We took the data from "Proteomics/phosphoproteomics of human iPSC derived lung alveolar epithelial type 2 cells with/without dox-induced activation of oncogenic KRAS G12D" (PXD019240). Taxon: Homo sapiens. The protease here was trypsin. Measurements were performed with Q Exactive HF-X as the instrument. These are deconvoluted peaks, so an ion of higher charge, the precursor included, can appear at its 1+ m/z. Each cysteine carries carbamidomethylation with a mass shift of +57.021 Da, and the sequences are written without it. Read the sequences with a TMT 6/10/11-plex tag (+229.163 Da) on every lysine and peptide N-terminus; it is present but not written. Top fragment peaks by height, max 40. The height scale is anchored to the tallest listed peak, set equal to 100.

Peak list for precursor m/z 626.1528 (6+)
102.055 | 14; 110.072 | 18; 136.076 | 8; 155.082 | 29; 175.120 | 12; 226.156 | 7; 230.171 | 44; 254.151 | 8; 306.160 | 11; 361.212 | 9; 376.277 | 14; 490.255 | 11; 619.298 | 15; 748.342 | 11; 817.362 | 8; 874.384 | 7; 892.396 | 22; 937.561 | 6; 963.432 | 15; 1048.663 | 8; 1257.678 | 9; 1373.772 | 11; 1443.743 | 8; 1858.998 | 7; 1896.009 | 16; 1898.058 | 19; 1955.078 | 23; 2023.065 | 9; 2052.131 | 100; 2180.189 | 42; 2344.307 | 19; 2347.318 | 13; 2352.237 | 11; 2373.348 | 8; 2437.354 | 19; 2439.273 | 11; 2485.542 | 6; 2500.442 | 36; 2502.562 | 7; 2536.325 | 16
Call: MEEESGAPGVPSGN[Deamidated]GAPGPKGEGERPAQNEK
How sure: 90%
Formula: C149[13C]12H258N41[15N]3O56S
Precursor mass error: +0.1 ppm
Backbone bonds with an ion: 16 of 30
Protein: Heterogeneous nuclear ribonucleoprotein M (HNRNPM, P52272)
Protein positions: 18-48
Protein's organism: Homo sapiens
Observed mass: 3750.873 Da
Stretches of unproven order: S5-G6, P8-V10, G13-N14, G15-A16, P19-K20, G21-E22, G23-E30
Ions assigned:
m/z 102.055: imm(E)
m/z 155.082: int PG
m/z 230.171: whole tag
m/z 254.151: int PGV
m/z 361.212: b1+
m/z 376.277: y1+
m/z 490.255: b2+
m/z 619.298: b3+
m/z 748.342: b4+
m/z 817.362: b5-H2O+
m/z 874.384: b6-H2O+
m/z 892.396: b6+
m/z 963.432: b7+
m/z 1257.678: y9+
m/z 1443.743: y11+
m/z 1898.058: y13+
m/z 1955.078: y14+
m/z 2052.131: y15+
m/z 2180.189: y17+
m/z 2352.237: y19+
m/z 2439.273: y20+
m/z 2536.325: y21+